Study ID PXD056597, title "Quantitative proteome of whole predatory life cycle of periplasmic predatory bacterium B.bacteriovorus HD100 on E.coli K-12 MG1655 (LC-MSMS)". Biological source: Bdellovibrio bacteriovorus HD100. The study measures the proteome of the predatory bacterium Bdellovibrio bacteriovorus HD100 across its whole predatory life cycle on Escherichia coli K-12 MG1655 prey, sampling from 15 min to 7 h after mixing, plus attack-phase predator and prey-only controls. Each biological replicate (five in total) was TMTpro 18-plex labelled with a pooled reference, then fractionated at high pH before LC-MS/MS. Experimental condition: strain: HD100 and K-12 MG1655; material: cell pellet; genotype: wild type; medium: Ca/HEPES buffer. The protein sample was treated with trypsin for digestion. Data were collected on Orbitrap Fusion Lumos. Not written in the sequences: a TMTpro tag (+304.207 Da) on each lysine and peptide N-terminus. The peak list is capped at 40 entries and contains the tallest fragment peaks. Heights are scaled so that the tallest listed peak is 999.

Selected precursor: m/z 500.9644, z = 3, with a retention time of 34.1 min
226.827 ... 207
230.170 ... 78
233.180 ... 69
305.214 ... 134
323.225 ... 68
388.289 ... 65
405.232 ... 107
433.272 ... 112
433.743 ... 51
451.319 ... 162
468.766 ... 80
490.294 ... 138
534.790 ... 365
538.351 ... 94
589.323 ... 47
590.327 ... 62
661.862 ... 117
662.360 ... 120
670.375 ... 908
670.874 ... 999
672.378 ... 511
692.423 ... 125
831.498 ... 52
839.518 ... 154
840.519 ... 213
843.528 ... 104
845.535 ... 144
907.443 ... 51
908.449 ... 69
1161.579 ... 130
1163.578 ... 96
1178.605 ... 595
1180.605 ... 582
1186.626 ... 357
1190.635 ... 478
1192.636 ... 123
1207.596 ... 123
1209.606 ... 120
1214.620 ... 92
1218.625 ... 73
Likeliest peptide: QGYRGPSK (0.90)
PTMs: only the fixed ones; Elemental formula: C54[13C]14H111N15[15N]4O18; Mass error: +0.5 ppm; Explained intensity: 12%; Bonds covered: 6 of 7; Measured neutral mass: 1499.871 Da; Stretches of unproven order: Y3-R4
Interpreted peaks:
451.319 y1
538.351 y2
692.423 y4
433.272 b1
490.294 b2
405.232 b4++
433.743 b5++
831.498 y5-NH3
305.214 cleaved tag